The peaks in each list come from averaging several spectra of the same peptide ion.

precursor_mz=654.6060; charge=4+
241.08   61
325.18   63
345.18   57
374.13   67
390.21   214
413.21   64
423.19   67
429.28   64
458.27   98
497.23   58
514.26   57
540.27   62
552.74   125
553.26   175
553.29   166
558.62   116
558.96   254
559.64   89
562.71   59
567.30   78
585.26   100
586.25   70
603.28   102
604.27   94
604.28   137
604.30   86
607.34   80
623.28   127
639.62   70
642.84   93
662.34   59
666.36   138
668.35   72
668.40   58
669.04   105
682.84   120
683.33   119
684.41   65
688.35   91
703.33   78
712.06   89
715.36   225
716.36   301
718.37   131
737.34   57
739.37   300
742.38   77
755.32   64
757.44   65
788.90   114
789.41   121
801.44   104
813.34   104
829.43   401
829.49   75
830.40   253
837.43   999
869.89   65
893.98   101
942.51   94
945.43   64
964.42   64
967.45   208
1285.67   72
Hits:
1) YPAGVDLLLPVIFIHHDPDIWGK - 99%
Formula: C127H187N29O31; Theoretical neutral mass: 2614.3948 Da; Order not fixed by the main ion series: Y1-D6, F13-I14, P18-I20, W21-K23
Fragment matches: [(325.18, "internal-PAGV"), (390.21, "y3+"), (552.74, "y9++"), (553.29, "internal-PAGVDL"), (558.62, "y14+++"), (585.26, "b6-H2O+"), (586.25, "b6-H2O+ iso1"), (603.28, "b6+"), (682.84, "y11++"), (683.33, "y11++ iso1"), (688.35, "a7+"), (715.36, "y6+"), (716.36, "b7+"), (739.37, "y12++"), (788.90, "y13++"), (789.41, "y13++ iso1"), (801.44, "a8+"), (813.34, "y7-NH3+"), (829.43, "b8+"), (830.40, "y7+"), (837.43, "y14++"), (893.98, "y15++"), (942.51, "b9+"), (967.45, "y8+")]

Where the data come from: Sampled organism(s): Zea mays. Frag. method: CID.